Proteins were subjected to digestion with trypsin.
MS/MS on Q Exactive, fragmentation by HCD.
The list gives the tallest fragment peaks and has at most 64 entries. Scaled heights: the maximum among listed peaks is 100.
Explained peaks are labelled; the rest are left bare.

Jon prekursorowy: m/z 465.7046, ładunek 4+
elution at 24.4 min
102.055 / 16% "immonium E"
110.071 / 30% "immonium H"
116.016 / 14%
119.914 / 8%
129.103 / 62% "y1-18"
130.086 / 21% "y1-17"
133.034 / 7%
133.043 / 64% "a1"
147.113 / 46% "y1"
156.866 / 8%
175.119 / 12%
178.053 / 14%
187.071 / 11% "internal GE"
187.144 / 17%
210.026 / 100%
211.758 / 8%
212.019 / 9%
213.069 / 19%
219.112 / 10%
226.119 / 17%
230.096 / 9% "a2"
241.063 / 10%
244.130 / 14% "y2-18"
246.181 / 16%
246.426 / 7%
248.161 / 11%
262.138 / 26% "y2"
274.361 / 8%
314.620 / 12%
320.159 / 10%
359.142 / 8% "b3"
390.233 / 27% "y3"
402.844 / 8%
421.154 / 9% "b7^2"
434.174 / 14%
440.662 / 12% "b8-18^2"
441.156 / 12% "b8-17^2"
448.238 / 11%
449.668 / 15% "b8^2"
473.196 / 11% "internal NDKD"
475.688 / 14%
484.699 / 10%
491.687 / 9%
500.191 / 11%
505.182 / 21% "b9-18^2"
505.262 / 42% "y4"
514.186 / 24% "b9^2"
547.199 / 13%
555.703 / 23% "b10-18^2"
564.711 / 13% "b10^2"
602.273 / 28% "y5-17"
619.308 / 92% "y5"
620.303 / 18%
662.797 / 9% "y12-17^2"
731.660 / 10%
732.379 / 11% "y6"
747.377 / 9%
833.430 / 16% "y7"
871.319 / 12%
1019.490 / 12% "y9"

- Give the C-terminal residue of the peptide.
  K, that is, lysine.

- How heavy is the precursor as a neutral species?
  Subtract 1.00728 from the m/z and multiply the result by 4: 1858.789 Da.

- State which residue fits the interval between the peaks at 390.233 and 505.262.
  Peak-to-peak difference 115.029; matches aspartate (D), residue mass 115.027.

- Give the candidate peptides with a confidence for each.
  C(cam)PTC(cam)HGQGETINDKDK, 0.99

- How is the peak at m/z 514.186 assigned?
  The ion observed at m/z 514.186 is b9^2. It represents the first 9 residues (CPTCHGQGE), charge 2+.

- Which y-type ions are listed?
  y1, y2, y3, y4, y5, y6, y7 and y9.